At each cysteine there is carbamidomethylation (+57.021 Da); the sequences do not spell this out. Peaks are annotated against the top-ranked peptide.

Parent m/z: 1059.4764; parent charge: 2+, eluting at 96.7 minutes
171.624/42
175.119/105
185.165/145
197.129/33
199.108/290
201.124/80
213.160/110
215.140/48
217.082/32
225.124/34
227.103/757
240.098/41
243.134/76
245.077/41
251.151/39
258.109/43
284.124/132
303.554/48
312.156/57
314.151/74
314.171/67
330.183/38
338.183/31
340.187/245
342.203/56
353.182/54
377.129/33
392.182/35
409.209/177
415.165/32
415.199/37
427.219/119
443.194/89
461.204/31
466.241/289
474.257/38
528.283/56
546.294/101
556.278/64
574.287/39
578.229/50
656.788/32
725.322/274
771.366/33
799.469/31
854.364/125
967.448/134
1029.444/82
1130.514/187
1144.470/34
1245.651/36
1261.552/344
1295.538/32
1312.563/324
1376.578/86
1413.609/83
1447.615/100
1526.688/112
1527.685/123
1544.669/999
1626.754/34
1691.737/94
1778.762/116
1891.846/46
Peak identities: 175.12 = y1 +R, 338.18 = y2 +Y, 466.24 = y3 +Q, 725.32 = y6 +GSD, 854.36 = y7 +E, 967.45 = y8 +L, 1130.51 = y9 +Y, 1261.55 = y10 +M, 1376.58 = y11 +D, 1447.62 = y12 +A, 1544.67 = y13 +P, 1691.74 = y14 +F, 1778.76 = y15 +S, 1891.85 = y16 +L, 227.10 = b2 +PE, 340.19 = b3 +L, 427.22 = b4 +S, 574.29 = b5 +F, 409.21 = b4-H2O, 556.28 = b5-H2O, 199.11 = a2, 546.29 = a5, 201.12 = LS internal, 215.14 = EL-CO internal, 225.12 = EL-H2O internal, 243.13 = EL internal, 284.12 = PAD internal, 415.17 = PADM internal, 578.23 = PADMY internal
Possible peptides:
  PELSFPADMYLEGSDQYR (confident)
Precursor error: -1.4 ppm; Share of listed intensity explained: 70%; Bond coverage: 14 of 17; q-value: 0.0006; Observed mass: 2116.938 Da; Order not shown by the fragments: P1-E2, G13-D15

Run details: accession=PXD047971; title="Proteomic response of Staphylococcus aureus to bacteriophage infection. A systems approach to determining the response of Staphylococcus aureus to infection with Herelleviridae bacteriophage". Biological source: Staphylococcus aureus. The peptides come from proteins digested with trypsin. Instrument | Q Exactive HF.